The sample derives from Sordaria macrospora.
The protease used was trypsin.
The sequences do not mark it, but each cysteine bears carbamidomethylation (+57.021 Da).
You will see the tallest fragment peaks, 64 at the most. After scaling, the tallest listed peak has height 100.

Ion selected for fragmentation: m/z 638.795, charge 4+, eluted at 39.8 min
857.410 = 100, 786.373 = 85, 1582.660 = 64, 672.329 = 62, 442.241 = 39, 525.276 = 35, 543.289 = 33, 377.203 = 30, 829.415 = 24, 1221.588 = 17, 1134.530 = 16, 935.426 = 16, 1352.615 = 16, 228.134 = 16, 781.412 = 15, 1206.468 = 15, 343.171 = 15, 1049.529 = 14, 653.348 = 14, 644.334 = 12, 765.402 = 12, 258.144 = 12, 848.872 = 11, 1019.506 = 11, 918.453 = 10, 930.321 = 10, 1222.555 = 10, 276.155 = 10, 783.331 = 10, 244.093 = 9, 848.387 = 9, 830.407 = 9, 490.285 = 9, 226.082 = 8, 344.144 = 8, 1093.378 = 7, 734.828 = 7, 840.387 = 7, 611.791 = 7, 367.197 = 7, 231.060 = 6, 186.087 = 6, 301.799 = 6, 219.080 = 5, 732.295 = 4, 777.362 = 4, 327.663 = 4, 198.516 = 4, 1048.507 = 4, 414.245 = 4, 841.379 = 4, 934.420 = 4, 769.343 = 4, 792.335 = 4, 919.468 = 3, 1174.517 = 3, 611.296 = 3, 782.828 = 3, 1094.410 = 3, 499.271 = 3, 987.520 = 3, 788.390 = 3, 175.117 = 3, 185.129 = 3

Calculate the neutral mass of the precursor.
With 1.00728 as the proton mass, (m/z − 1.00728) × 4 = 2551.151 Da.

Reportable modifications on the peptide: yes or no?
The answer is no.

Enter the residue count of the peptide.
A total of 22 residues.

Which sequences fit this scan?
RGEVTENALDDMSDTHQYITEK
Confidence: 0.99

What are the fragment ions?
- 276.155: y2 +EK
- 377.203: y3 +T
- 490.285: y4 +I
- 653.348: y5 +Y
- 781.412: y6 +Q
- 1019.506: y8 +TH
- 1134.530: y9 +D
- 611.296: y10++ +S
- 1352.615: y11 +M
- 1582.660: y13 +DD
- 848.387: y14++ +L
- 343.171: b3 +RGE
- 442.241: b4 +V
- 543.289: b5 +T
- 672.329: b6 +E
- 786.373: b7 +N
- 857.410: b8 +A
- 258.144: y2-H2O
- 782.828: y13-H2O++
- 783.331: y13-NH3++
- 525.276: b5-H2O
- 327.663: b6-H2O++
- 769.343: b7-NH3
- 840.387: b8-NH3
- 414.245: a4
- 644.334: a6
- 829.415: a8
- 185.129: int. AL
- 186.087: int. NA
- 219.080: int. MS
- 226.082: int. EN-H2O
- 231.060: int. DD
- 244.093: int. EN
- 344.144: int. LDD

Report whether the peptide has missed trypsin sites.
The missed-cleavage count is 1, with no cut after R1.